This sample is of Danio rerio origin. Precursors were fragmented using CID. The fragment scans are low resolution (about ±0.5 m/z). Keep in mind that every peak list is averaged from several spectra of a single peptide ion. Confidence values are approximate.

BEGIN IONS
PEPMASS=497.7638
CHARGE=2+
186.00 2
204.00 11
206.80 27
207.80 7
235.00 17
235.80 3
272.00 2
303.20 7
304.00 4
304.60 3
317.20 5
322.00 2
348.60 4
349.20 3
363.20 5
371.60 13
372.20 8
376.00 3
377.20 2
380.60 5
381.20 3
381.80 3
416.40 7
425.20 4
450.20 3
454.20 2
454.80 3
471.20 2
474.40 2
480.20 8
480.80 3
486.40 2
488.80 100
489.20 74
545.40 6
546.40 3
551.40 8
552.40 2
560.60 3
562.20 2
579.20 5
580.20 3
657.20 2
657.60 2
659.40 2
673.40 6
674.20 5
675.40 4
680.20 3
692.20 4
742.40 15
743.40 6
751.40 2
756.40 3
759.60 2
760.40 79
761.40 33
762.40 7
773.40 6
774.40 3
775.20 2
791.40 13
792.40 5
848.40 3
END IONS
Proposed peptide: SFSQELVGK, near certain
PTMs: none | Molecular formula: C44H71N11O15 | Calculated monoisotopic mass: 993.5131 Da | Bonds covered: 7 of 8
Marked peaks: 204.00: y_2, 303.20: y_3, 545.40: y_5, 673.40: y_6, 760.40: y_7, 235.00: b_2, 450.20: b_4, 579.20: b_5, 791.40: b_7, 848.40: b_8, 742.40: y_7-H2O, 562.20: b_5-NH3, 773.40: b_7-H2O, 488.80: prec-H2O++, 761.40: y_7 isotope, 792.40: b_7 isotope